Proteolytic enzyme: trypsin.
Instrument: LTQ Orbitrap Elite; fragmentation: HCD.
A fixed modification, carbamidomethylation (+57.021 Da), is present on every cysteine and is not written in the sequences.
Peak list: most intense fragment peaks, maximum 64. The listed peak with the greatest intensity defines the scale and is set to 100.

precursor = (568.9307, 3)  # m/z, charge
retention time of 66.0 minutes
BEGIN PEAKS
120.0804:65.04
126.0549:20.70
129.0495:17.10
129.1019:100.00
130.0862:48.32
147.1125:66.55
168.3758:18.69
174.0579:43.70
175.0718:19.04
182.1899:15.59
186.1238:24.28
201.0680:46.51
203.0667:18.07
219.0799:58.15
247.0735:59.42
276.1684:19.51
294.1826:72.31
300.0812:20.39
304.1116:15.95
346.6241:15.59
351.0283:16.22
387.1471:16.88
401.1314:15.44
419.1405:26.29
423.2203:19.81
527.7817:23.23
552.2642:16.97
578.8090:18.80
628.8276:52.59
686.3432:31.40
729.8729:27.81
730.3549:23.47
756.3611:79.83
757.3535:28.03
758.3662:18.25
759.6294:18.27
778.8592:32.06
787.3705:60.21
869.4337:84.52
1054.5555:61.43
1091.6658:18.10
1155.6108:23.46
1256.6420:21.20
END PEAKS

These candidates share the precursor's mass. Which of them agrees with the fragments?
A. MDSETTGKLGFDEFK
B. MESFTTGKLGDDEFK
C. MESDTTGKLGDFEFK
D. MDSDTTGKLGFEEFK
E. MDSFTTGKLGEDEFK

Best fit: D

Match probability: 99%
Fragment annotation: 120.0804 imm F, 129.1019 y1-H2O, 130.0862 y1-NH3, 147.1125 y1, 175.0718 DS-CO internal, 186.1238 GK internal, 203.0667 DS internal, 219.0799 a2, 247.0735 b2, 276.1684 y2-H2O, 294.1826 y2, 304.1116 SDT internal, 419.1405 DSDT internal, 423.2203 y3, 527.7817 y9++, 552.2642 y4, 628.8276 y11++, 686.3432 y12++, 756.3611 y6, 778.8592 y14-NH3++, 787.3705 y14++, 869.4337 y7, 1054.5555 y9, 1155.6108 y10, 1256.6420 y11